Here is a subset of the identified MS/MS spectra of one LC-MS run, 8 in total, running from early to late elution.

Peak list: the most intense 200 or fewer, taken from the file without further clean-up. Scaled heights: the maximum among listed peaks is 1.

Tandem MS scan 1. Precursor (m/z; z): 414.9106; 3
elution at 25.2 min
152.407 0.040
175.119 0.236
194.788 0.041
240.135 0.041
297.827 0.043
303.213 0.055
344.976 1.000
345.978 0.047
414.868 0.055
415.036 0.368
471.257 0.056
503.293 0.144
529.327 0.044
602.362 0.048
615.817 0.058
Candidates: {"KAEAAVAVAEKR": "good, 90%"}
Monoisotopic mass: 1241.7092 Da
What each peak is: 175.12 = y1, 303.21 = y2, 471.26 = b5, 503.29 = y4, 602.36 = y5

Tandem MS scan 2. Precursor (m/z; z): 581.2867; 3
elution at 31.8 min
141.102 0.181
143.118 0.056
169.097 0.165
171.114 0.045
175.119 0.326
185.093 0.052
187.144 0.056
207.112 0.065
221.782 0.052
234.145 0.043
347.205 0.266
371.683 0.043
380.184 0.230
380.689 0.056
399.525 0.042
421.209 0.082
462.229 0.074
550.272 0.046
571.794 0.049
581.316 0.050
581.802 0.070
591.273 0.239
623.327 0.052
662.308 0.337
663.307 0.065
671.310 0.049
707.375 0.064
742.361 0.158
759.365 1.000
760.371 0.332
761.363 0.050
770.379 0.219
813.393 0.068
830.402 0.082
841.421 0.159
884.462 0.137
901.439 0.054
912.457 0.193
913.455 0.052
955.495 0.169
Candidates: {"VSRNPSEAAAPAEDTAR": "firm, 99%"}
Monoisotopic mass: 1740.8391 Da
What each peak is: 169.10 = b2-H2O, 175.12 = y1, 185.09 = PS internal, 347.21 = y3, 380.18 = y7²⁺, 380.69 = y7²⁺+i, 421.21 = b8²⁺, 462.23 = y4, 591.27 = y5, 623.33 = b6-H2O, 662.31 = y6, 663.31 = y6+i, 759.37 = y7, 760.37 = y7+i, 770.38 = b7, 813.39 = y16-NH3²⁺, 830.40 = y8, 841.42 = b8, 884.46 = a9, 901.44 = y9, 912.46 = b9, 913.46 = b9+i

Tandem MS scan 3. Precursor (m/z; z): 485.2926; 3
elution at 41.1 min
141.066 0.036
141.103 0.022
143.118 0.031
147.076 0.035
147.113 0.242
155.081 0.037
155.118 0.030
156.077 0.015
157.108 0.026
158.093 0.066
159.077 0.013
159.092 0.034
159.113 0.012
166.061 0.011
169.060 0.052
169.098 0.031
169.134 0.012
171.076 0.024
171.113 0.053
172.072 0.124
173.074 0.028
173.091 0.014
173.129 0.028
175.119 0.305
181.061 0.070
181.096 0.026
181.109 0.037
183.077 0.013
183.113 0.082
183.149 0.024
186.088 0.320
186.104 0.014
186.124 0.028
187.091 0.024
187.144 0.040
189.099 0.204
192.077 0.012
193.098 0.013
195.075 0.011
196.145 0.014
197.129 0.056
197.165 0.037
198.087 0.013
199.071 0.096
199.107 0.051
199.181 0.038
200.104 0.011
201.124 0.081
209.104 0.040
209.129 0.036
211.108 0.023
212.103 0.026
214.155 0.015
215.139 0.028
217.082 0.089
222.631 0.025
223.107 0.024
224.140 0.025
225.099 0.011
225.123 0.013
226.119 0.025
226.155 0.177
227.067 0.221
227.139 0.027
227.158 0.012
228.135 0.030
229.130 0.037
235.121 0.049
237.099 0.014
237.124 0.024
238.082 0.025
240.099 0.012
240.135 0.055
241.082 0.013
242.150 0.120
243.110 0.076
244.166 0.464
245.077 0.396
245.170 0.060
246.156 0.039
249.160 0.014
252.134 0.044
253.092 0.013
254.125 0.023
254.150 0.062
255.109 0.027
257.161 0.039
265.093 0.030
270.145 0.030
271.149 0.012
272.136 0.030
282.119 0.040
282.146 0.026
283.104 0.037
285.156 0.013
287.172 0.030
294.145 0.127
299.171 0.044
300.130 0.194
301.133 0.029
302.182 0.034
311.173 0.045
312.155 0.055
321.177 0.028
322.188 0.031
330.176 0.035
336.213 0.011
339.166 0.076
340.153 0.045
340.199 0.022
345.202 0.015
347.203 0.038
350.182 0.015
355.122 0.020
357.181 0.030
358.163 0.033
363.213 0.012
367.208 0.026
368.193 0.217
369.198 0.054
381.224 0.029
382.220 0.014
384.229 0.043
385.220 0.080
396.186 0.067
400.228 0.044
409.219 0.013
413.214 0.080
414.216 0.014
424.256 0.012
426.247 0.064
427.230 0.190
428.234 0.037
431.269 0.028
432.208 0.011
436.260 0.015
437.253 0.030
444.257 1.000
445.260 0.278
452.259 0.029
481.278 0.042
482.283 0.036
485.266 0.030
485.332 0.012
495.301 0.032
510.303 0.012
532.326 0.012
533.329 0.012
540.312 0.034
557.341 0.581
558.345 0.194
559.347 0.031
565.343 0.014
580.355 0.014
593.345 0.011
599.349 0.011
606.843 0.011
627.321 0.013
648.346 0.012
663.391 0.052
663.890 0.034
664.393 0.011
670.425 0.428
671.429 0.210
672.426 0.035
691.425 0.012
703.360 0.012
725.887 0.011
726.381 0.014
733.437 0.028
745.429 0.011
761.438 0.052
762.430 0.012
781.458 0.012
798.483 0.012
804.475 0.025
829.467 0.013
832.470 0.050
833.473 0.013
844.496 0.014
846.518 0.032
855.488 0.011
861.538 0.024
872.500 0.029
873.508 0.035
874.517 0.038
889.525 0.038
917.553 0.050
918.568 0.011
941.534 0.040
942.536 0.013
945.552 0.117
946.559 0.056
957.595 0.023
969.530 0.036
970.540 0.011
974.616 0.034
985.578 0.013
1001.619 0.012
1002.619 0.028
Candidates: {"KLNRLTYIAHPK": "good, 90%"}
Monoisotopic mass: 1452.8565 Da
What each peak is: 147.11 = y1, 226.16 = y2-H2O, 227.14 = y2-NH3, 227.16 = y2-H2O+i, 244.17 = y2, 245.17 = y2+i, 363.21 = y3-H2O, 381.22 = y3, 436.26 = b7-H2O²⁺, 452.26 = y4, 495.30 = b4-NH3, 565.34 = y5, 606.84 = y10²⁺, 663.39 = y11²⁺, 663.89 = y11²⁺+i, 664.39 = y11²⁺+2i, 872.50 = b7-NH3, 889.53 = b7, 974.62 = a8, 985.58 = b8-NH3, 1002.62 = b8
Probably mixed in: GGGQIIPTAR/2 at m/z 485.28, with 172.07 = b3, 175.12 = y1, 246.16 = y2, 300.13 = b4, 347.20 = y3, 413.21 = b5, 444.26 = y4, 557.34 = y5, 670.43 = y6, 798.48 = y7

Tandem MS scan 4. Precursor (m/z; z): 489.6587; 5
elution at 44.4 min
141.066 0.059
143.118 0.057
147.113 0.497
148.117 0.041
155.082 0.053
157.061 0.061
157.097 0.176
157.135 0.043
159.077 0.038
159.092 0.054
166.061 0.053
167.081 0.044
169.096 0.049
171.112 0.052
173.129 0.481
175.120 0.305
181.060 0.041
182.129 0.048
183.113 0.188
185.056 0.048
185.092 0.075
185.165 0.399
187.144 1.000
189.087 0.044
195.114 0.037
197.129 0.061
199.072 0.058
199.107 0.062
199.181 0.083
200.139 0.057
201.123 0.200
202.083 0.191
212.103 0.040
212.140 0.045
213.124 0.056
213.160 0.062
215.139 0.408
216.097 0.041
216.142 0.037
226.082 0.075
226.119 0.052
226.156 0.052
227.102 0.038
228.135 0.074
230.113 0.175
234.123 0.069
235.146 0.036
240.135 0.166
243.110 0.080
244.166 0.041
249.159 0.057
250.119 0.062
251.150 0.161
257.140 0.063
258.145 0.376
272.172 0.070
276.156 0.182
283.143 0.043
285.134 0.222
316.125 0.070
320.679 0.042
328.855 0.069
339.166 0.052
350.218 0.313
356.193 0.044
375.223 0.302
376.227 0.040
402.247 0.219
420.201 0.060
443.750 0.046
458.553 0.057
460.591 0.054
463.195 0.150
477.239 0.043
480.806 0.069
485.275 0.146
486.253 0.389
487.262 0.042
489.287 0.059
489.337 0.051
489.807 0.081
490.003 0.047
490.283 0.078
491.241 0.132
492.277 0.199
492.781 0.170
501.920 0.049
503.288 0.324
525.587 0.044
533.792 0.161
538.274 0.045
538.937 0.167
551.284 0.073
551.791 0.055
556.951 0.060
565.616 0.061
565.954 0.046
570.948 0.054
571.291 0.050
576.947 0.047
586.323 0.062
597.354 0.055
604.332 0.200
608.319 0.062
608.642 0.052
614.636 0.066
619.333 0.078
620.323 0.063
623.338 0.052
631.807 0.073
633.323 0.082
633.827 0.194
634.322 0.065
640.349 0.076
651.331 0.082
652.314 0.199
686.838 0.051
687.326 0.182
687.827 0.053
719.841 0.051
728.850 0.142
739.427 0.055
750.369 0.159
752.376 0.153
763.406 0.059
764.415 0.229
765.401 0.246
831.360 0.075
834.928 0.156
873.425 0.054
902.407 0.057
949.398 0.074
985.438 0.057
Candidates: {"VLHFNKVADNTREGSATTQVEK": "good, 90%"}
Monoisotopic mass: 2443.2455 Da
What each peak is: 147.11 = y1, 148.12 = y1+i, 185.17 = a2, 213.16 = b2, 216.10 = GSA internal, 258.15 = y2-H2O, 276.16 = y2, 350.22 = b3, 375.22 = y3, 376.23 = y3+i, 485.28 = y4-H2O, 486.25 = parent-NH3⁵⁺, 503.29 = y4, 556.95 = b15³⁺, 586.32 = y5-H2O, 604.33 = y5, 620.32 = b11²⁺, 739.43 = b6, 834.93 = b15²⁺

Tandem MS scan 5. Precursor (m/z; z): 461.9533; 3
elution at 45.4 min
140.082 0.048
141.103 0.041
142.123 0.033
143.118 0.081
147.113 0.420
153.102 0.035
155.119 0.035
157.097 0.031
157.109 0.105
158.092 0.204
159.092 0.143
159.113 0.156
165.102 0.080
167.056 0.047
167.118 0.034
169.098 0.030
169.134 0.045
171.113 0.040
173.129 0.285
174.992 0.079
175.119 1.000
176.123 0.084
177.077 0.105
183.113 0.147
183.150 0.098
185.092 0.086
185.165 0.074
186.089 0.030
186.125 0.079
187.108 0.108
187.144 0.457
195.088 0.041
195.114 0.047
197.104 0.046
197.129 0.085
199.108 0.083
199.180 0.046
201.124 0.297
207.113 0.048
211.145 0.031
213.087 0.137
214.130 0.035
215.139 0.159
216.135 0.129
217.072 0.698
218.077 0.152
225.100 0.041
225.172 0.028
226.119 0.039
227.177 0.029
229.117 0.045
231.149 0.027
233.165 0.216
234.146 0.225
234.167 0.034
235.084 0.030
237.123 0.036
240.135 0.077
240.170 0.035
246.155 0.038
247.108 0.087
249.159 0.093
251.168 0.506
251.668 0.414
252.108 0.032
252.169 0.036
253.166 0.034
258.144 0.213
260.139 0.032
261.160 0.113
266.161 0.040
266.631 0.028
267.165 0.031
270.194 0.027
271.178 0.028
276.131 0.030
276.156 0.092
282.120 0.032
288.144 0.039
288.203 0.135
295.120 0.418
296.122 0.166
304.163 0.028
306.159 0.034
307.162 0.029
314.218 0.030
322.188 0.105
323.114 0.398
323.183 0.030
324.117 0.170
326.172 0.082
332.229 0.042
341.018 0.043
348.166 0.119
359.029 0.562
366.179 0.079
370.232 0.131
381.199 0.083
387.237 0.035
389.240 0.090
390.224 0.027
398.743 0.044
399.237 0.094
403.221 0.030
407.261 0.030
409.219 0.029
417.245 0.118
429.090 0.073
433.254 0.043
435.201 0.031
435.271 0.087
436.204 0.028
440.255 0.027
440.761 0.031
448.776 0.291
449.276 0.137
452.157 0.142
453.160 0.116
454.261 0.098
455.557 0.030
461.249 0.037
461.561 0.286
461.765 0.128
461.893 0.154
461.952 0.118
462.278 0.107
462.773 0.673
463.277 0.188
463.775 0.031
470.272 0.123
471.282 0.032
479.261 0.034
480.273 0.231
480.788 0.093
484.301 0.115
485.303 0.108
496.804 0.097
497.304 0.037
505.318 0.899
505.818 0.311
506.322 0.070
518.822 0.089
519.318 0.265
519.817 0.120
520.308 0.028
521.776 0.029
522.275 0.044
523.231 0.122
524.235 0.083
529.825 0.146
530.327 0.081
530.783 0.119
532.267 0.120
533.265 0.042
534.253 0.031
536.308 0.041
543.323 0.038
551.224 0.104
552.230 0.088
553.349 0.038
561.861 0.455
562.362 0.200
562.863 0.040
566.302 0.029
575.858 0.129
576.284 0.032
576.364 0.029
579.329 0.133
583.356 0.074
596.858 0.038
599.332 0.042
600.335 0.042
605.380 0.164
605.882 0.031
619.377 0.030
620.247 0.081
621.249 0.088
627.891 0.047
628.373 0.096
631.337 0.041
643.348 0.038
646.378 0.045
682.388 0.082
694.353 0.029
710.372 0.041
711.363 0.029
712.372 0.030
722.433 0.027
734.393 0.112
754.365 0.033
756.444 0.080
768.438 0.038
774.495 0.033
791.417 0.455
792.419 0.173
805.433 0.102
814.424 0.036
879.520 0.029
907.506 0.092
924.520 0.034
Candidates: {"RIEAIRGQILSK": "good, 90%"}
Monoisotopic mass: 1382.8358 Da
What each peak is: 147.11 = y1, 216.14 = y2-H2O, 234.15 = y2, 253.17 = b2-NH3, 270.19 = b2, 370.23 = b6²⁺, 390.22 = b7-NH3²⁺, 398.74 = b7²⁺, 399.24 = b3, 454.26 = b8-NH3²⁺, 461.95 = parent³⁺, 470.27 = b4, 484.30 = y9-H2O²⁺, 519.32 = b9²⁺, 519.82 = b9²⁺+i, 575.86 = b10²⁺, 576.36 = b10²⁺+i, 583.36 = b5, 605.38 = y11-H2O²⁺, 605.88 = y11-H2O²⁺+i, 619.38 = b11²⁺, 628.37 = y6-NH3, 722.43 = b6-NH3, 907.51 = b8-NH3

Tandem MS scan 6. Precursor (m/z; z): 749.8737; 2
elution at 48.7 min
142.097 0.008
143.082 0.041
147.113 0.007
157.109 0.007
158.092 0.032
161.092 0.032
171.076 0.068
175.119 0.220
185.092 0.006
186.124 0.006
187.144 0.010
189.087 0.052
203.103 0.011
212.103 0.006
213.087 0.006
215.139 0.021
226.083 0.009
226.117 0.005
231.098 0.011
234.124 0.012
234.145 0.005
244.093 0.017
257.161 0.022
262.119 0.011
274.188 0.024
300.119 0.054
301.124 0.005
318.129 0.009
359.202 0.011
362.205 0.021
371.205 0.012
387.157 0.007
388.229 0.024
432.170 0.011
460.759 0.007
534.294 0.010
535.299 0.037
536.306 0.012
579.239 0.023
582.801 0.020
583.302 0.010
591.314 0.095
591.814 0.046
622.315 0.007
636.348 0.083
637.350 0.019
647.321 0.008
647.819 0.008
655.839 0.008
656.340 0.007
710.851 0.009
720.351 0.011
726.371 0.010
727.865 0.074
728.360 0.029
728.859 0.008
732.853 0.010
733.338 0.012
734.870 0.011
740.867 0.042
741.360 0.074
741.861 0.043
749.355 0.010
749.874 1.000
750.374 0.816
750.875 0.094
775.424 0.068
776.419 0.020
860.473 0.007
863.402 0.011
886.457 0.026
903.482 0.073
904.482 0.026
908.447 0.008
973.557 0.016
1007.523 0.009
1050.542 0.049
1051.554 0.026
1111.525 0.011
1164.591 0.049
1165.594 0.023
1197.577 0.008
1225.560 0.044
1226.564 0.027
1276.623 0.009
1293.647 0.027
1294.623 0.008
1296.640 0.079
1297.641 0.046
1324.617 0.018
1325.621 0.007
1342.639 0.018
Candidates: {"STENFQRTFNVR": "firm, 99%"}
Monoisotopic mass: 1497.7324 Da
What each peak is: 157.11 = y1-H2O, 158.09 = y1-NH3, 161.09 = a2, 171.08 = b2-H2O, 175.12 = y1, 189.09 = b2, 203.10 = TE-CO internal, 213.09 = TE-H2O internal, 226.08 = EN-H2O internal, 231.10 = TE internal, 234.12 = NF-CO internal, 244.09 = EN internal, 257.16 = y2-NH3, 262.12 = NF internal, 274.19 = y2, 300.12 = b3-H2O, 301.12 = b3-H2O+i, 318.13 = b3, 371.21 = y3-NH3, 388.23 = y3, 432.17 = b4, 460.76 = y7²⁺, 534.29 = y8²⁺, 535.30 = y4, 536.31 = y4+i, 579.24 = b5, 582.80 = y9-NH3²⁺, 583.30 = y9-NH3²⁺+i, 591.31 = y9²⁺, 591.81 = y9²⁺+i, 636.35 = y5, 637.35 = y5+i, 647.32 = y10-NH3²⁺, 647.82 = y10-NH3²⁺+i, 655.84 = y10²⁺, 656.34 = y10²⁺+i, 740.87 = parent-H2O²⁺, 741.36 = parent-NH3²⁺, 741.86 = parent-NH3²⁺+i, 749.87 = parent²⁺, 750.37 = parent²⁺+i, 750.88 = parent²⁺+2i, 775.42 = y6-NH3, 863.40 = b7, 903.48 = y7-NH3, 904.48 = y7-NH3+i, 1050.54 = y8-NH3, 1051.55 = y8-NH3+i, 1111.53 = b9, 1164.59 = y9-NH3, 1165.59 = y9-NH3+i, 1225.56 = b10, 1226.56 = b10+i, 1293.65 = y10-NH3, 1296.64 = a11, 1297.64 = a11+i, 1324.62 = b11, 1325.62 = b11+i

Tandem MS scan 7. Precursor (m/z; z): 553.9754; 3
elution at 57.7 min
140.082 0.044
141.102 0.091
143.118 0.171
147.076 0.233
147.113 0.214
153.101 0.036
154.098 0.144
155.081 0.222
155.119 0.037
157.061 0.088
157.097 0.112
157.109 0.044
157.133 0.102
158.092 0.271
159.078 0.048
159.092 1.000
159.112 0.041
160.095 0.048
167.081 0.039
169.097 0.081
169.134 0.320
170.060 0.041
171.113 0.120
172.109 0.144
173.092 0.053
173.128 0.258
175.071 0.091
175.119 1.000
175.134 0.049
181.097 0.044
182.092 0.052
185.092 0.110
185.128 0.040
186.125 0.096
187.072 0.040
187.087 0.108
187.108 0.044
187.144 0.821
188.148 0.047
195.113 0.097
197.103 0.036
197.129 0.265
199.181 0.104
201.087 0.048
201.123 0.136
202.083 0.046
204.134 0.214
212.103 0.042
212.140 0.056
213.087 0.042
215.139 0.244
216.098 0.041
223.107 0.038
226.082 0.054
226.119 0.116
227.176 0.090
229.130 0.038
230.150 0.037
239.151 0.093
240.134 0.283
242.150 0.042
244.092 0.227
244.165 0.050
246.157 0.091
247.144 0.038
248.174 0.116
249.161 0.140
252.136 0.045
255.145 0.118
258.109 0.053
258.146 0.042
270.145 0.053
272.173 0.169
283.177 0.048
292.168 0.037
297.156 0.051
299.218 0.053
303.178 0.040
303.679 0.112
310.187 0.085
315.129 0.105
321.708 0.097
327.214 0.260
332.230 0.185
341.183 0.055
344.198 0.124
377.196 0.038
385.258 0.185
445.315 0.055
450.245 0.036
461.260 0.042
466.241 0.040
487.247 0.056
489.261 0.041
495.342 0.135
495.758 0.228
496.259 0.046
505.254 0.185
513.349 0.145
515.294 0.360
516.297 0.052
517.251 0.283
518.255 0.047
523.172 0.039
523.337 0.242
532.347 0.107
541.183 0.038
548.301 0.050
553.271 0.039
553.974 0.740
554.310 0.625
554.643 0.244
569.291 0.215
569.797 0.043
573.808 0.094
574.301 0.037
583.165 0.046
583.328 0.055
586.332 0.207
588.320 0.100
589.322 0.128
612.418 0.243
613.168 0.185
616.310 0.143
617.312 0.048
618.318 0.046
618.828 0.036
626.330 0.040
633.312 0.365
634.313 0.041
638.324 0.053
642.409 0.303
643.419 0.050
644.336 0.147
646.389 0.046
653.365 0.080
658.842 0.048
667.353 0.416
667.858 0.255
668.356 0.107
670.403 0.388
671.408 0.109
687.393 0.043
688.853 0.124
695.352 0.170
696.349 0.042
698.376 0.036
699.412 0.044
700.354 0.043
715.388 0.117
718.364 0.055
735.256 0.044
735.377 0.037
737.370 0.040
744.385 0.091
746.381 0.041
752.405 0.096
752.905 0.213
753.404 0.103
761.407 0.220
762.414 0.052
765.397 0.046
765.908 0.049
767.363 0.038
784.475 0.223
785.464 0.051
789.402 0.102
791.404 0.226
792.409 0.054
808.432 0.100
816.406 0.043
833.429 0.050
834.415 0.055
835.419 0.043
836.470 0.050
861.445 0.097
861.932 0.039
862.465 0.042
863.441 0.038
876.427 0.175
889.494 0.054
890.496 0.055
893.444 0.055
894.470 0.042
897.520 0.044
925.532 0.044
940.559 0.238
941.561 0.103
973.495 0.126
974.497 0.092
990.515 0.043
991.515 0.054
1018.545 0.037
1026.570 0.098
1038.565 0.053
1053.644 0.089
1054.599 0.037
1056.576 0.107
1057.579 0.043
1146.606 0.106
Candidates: {"LGRPVFPSAEQFRR": "firm, 99%"}
Monoisotopic mass: 1658.9005 Da
What each peak is: 143.12 = a2, 153.10 = b2-H2O, 157.11 = y1-H2O, 158.09 = y1-NH3, 171.11 = b2, 175.12 = y1, 299.22 = a3, 303.68 = y4²⁺, 310.19 = b3-NH3, 327.21 = b3, 344.20 = PVF internal, 461.26 = y3-NH3, 487.25 = y8-NH3²⁺, 495.34 = a5, 495.76 = y8²⁺, 496.26 = y8²⁺+i, 523.34 = b5, 548.30 = parent-NH3³⁺, 553.97 = parent³⁺, 554.31 = parent³⁺+i, 554.64 = parent³⁺+2i, 569.29 = y9²⁺, 569.80 = y9²⁺+i, 589.32 = y4-NH3, 618.83 = y10²⁺, 642.41 = a6, 658.84 = y11-NH3²⁺, 667.35 = y11²⁺, 667.86 = y11²⁺+i, 668.36 = y11²⁺+2i, 670.40 = b6, 671.41 = b6+i, 718.36 = y5-NH3, 765.40 = y13-NH3²⁺, 789.40 = y6-NH3, 836.47 = b8-H2O, 876.43 = y7-NH3, 925.53 = b9, 973.50 = y8-NH3, 974.50 = y8-NH3+i, 990.52 = y8, 991.52 = y8+i
Probably mixed in: YKNEALGVGDVKLPR/3 at m/z 553.65, with 272.17 = y2, 292.17 = b2, 385.26 = y3, 513.35 = y4, 612.42 = y5, 940.56 = y9, 1053.64 = y10

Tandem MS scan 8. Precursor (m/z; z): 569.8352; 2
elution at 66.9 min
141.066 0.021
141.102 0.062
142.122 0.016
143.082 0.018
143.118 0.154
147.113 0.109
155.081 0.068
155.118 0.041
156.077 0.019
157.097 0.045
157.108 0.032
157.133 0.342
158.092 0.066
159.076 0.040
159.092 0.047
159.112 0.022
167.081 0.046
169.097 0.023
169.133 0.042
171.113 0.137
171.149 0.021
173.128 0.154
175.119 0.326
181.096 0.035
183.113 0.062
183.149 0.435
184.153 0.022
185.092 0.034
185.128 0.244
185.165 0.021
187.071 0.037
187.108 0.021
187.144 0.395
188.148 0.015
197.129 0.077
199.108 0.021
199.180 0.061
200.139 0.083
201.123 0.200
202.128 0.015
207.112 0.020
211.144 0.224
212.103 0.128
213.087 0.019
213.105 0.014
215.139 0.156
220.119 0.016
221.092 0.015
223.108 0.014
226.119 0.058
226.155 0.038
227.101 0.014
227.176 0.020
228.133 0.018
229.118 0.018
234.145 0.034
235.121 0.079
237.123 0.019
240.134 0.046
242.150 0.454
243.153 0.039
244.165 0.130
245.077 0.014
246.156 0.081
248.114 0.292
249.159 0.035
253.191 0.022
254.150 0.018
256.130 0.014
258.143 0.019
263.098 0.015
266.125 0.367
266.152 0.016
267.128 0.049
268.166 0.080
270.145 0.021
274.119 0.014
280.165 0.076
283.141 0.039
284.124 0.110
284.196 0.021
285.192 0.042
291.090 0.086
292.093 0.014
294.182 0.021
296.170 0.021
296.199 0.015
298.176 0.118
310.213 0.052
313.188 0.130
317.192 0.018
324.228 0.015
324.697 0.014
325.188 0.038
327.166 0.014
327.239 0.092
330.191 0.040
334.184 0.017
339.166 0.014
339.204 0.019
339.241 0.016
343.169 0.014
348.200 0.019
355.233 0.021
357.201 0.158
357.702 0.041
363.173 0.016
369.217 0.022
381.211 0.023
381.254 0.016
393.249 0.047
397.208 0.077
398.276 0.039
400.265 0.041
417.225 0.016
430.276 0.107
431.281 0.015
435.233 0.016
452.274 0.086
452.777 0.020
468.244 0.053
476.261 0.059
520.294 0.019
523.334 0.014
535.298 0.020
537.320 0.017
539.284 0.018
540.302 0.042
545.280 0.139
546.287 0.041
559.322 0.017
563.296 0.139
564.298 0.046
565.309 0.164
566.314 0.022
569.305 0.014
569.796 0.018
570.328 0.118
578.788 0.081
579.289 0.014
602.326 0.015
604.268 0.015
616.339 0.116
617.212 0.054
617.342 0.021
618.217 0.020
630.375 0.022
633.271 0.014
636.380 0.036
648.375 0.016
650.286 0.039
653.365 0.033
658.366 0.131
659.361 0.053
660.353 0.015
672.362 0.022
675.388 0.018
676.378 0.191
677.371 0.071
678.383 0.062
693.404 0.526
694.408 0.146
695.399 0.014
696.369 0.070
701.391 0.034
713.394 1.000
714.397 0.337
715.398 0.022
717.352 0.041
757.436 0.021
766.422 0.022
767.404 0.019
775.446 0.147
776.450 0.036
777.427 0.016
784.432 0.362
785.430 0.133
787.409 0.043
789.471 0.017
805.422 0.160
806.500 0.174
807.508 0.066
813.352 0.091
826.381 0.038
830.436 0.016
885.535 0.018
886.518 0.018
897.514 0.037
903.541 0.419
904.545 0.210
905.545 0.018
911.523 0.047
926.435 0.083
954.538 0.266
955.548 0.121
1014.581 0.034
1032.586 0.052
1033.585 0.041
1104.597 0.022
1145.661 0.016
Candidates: {"ALGLAPGELAAR": "firm, 99%"}
Monoisotopic mass: 1137.6506 Da
What each peak is: 157.11 = y1-H2O, 157.13 = a2, 158.09 = y1-NH3, 175.12 = y1, 185.13 = b2, 226.12 = APG internal, 242.15 = b3, 243.15 = b3+i, 246.16 = y2, 284.12 = PGE internal, 284.20 = LGL internal, 317.19 = y3, 327.24 = a4, 339.20 = GLAP internal, 355.23 = b4, 357.20 = y7²⁺, 357.70 = y7²⁺+i, 397.21 = PGEL internal, 430.28 = y4, 431.28 = y4+i, 468.24 = PGELA internal, 539.28 = PGELAA internal, 559.32 = y5, 616.34 = y6, 617.34 = y6+i, 696.37 = y7-NH3, 713.39 = y7, 714.40 = y7+i, 715.40 = y7+2i, 766.42 = y8-H2O, 767.40 = y8-NH3, 784.43 = y8, 785.43 = y8+i, 897.51 = y9, 954.54 = y10, 955.55 = y10+i
Probably mixed in: GAHPLSIEPIGVRFSK/3 at m/z 569.99, with 147.11 = y1, 234.15 = y2, 266.13 = b3, 381.21 = y3, 476.26 = b5, 563.30 = b6, 636.38 = y5, 676.38 = b7, 693.40 = y6, 805.42 = b8, 903.54 = y8, 1032.59 = y9, 1145.66 = y10

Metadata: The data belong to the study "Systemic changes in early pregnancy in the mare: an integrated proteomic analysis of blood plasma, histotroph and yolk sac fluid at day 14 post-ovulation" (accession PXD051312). Origin (species): Equus caballus. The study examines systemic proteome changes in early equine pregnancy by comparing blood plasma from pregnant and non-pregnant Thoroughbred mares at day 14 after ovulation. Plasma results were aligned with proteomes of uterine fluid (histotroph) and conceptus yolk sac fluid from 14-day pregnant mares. Digestion: trypsin. Fragmentation used: HCD.